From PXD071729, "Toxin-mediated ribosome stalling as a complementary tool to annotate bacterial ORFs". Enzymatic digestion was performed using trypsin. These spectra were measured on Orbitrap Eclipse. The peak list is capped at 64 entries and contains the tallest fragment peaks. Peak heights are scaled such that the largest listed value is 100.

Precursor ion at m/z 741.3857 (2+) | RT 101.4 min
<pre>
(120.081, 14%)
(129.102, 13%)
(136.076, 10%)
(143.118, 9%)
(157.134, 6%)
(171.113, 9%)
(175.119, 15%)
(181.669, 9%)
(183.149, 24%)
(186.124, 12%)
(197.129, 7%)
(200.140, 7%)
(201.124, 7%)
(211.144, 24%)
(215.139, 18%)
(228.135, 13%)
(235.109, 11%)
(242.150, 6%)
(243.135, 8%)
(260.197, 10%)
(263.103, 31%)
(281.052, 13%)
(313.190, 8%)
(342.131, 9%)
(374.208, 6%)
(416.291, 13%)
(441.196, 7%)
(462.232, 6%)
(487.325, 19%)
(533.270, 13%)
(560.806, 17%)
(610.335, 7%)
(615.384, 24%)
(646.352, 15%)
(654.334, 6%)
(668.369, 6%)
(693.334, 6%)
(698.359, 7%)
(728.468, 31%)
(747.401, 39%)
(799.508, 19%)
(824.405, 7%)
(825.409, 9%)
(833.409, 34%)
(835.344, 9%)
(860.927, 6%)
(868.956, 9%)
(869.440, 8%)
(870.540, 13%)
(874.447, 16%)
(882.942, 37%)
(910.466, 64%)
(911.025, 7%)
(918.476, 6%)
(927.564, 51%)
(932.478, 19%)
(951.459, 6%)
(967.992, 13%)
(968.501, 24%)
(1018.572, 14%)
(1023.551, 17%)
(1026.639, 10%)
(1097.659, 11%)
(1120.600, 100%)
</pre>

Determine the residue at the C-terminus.
The residue is arginine (R).

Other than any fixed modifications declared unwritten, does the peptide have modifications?
None.

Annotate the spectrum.
imm(F) at 120.081, imm(Y) at 136.076, y1 at 175.119, a2 at 235.109, b2 at 263.103, y7^2 at 374.208, y4 at 462.232, y5 at 533.270, y10^2 at 560.806, y11^2 at 610.335, y6 at 646.352, y7 at 747.401, y8 at 910.466, y9 at 1023.551, y10 at 1120.600

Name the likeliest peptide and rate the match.
FDVPLYTLAEASR (0.99)

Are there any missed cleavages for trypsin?
No site was missed.

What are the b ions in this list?
b2.